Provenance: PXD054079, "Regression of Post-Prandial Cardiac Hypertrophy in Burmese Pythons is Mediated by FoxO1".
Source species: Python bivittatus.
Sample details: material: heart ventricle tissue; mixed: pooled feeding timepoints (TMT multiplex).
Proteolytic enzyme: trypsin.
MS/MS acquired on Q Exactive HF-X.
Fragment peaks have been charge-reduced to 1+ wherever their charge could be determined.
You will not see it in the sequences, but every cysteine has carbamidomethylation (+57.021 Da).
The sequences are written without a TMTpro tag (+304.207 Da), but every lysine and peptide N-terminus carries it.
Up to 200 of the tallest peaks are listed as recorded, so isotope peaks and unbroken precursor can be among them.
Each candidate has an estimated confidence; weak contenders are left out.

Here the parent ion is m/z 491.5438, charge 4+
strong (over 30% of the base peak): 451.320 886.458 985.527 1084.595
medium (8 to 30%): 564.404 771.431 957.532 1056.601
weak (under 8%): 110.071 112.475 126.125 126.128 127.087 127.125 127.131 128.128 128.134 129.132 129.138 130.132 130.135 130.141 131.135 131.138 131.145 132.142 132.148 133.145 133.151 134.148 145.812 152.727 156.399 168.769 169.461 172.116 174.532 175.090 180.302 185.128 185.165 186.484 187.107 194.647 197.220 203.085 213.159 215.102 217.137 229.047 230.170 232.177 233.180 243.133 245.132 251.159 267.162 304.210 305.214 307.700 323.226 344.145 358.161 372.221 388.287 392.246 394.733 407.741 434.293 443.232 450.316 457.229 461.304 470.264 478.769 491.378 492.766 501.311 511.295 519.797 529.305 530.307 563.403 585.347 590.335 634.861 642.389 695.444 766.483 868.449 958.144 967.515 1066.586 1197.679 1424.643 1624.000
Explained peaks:
ion	m/z
immonium H	110.07
tag reporter	126.13
tag reporter	126.13
tag reporter	127.13
tag reporter	127.13
tag reporter	128.13
tag reporter	128.13
tag reporter	129.13
tag reporter	129.14
tag reporter	130.13
tag reporter	130.14
tag reporter	130.14
tag reporter	131.14
tag reporter	131.14
tag reporter	131.15
tag reporter	132.14
tag reporter	132.15
tag reporter	133.15
tag reporter	133.15
tag reporter	134.15
int AM-CO	175.09
int LA	185.13
int VL-CO	185.17
int DV-CO	187.11
int AM	203.09
int VL	213.16
int DV	215.10
int ML-CO	217.14
int LE	243.13
int ML	245.13
intact tag	305.21
int EDV	344.15
int LED	358.16
b1	392.25
y1-NH3	434.29
y1	451.32
int LEDV	457.23
a2	501.31
b2-H2O	511.30
b2	529.31
b2 isotope	530.31
y2	564.40
b8-H2O(2+)	590.34
b9(2+)	634.86
b3	642.39
y3	695.44
y4	766.48
b4	771.43
b5-H2O	868.45
b5	886.46
a6	957.53
b6-H2O	967.52
b6	985.53
a7	1056.60
b7-H2O	1066.59
b7	1084.60
b8	1197.68
Best hit: SHLEDVVLAMLK
Chance of being right: 99%
Modified residues: only the fixed ones
Theoretical neutral mass: 1962.1469 Da
Cleavages seen: 11 of 11
Source protein: Annexin (ANXA1, A0A9F2Q3T3)
Protein's organism: Python bivittatus
Residues the ladder does not order: none